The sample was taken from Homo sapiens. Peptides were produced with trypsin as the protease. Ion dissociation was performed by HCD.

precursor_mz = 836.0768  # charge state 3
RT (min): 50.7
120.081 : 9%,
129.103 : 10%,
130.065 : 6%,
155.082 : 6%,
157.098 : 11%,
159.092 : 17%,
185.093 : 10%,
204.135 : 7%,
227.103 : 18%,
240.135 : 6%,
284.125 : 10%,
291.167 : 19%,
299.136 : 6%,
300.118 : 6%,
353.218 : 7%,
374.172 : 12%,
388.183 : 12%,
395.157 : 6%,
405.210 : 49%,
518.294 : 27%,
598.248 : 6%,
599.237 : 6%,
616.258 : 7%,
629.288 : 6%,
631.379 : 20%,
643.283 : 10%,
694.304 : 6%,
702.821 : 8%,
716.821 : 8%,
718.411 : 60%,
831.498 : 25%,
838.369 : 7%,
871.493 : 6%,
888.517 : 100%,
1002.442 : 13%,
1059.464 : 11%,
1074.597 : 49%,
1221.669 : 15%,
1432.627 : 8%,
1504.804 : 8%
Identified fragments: 204.135 is y2 +GK, 291.167 is y3 +S, 405.210 is y4 +N, 518.294 is y5 +I, 631.379 is y6 +L, 718.411 is y7 +S, 831.498 is y8 +L, 888.517 is y9 +G, 1074.597 is y10 +W, 1221.669 is y11 +F, 185.093 is b2 +PS, 299.136 is b3 +N, 616.258 is b6 +TSE, 1002.442 is b9 +KEQ[+0.9840], 1059.464 is b10 +G, 643.283 is b12++ +PE, 1432.627 is b13 +F, 716.821 is b13++, 838.369 is b15++ +WG, 129.103 is y1-H2O, 388.183 is y4-NH3, 871.493 is y9-NH3, 598.248 is b6-H2O, 599.237 is b6-NH3, 157.098 is a2, 155.082 is GP internal, 227.103 is PE internal, 284.125 is Q[+0.9840]GP internal, 374.172 is PEF internal, 120.081 is F immonium, 159.092 is W immonium
Likeliest peptide: PSNTSEKEQ[+0.9840]GPEFWGLSLINSGK
Match confidence: 95%
Alternative assignments: n/a
Modifications: deamidation on Q9
Elemental formula: C110H168N28O39
Precursor mass error: +2.5 ppm
Matched intensity: 91%
Bonds covered: 15 of 22
Source protein: Zinc finger and SCAN domain-containing protein 20 (ZSCAN20, P17040)
Precursor neutral mass: 2505.209 Da
Order not shown by the fragments: P1-S2, T4-E6, K7-Q9, P11-E12, G22-K23